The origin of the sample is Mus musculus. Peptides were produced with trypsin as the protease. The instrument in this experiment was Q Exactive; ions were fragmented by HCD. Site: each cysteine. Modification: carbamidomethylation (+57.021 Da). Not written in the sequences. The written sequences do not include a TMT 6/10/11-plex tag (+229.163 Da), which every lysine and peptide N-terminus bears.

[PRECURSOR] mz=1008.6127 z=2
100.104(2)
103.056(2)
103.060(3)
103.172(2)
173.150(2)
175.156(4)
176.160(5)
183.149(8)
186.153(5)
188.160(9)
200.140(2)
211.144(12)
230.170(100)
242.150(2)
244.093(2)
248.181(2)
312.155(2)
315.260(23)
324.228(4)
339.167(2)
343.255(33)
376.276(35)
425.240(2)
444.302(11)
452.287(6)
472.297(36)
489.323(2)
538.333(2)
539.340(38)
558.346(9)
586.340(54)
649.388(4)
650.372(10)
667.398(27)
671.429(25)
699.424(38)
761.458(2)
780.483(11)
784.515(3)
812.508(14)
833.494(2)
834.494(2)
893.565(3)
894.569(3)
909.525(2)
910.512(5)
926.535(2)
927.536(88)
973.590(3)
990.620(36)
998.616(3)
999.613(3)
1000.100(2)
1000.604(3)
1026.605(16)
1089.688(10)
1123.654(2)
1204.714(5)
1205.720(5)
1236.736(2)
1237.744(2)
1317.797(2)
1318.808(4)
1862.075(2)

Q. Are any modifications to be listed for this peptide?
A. None.

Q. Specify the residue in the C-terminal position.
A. Lysine, symbol K.

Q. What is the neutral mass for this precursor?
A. Neutral mass: 2015.211 Da; formula: (m/z − 1.00728) × 2.

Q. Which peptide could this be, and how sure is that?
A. LENLIDVPLIQYK [firm]

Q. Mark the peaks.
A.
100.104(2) [?]
103.056(2) [?]
103.060(3) [?]
103.172(2) [?]
173.150(2) [?]
175.156(4) [?]
176.160(5) [?]
183.149(8) [int PL-CO]
186.153(5) [?]
188.160(9) [?]
200.140(2) [?]
211.144(12) [int PL]
230.170(100) [tag ion]
242.150(2) [int IQ]
244.093(2) [int EN]
248.181(2) [?]
312.155(2) [int DVP]
315.260(23) [a1]
324.228(4) [int PLI]
339.167(2) [?]
343.255(33) [b1]
376.276(35) [y1]
425.240(2) [int IDVP]
444.302(11) [a2]
452.287(6) [int PLIQ]
472.297(36) [b2]
489.323(2) [?]
538.333(2) [?]
539.340(38) [y2]
558.346(9) [a3]
586.340(54) [b3]
649.388(4) [y3-H2O]
650.372(10) [y3-NH3]
667.398(27) [y3]
671.429(25) [a4]
699.424(38) [b4]
761.458(2) [?]
780.483(11) [y4]
784.515(3) [a5]
812.508(14) [b5]
833.494(2) [?]
834.494(2) [?]
893.565(3) [y5]
894.569(3) [?]
909.525(2) [b6-H2O]
910.512(5) [b6-NH3]
926.535(2) [?]
927.536(88) [b6]
973.590(3) [y6-NH3]
990.620(36) [y6]
998.616(3) [a7]
999.613(3) [parent-H2O++]
1000.100(2) [parent-NH3++]
1000.604(3) [parent-NH3++ 13C]
1026.605(16) [b7]
1089.688(10) [y7]
1123.654(2) [b8]
1204.714(5) [y8]
1205.720(5) [y8 13C]
1236.736(2) [b9]
1237.744(2) [b9 13C]
1317.797(2) [y9]
1318.808(4) [?]
1862.075(2) [?]

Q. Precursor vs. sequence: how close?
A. theoretical_mz=1008.6109; error=+1.8 ppm.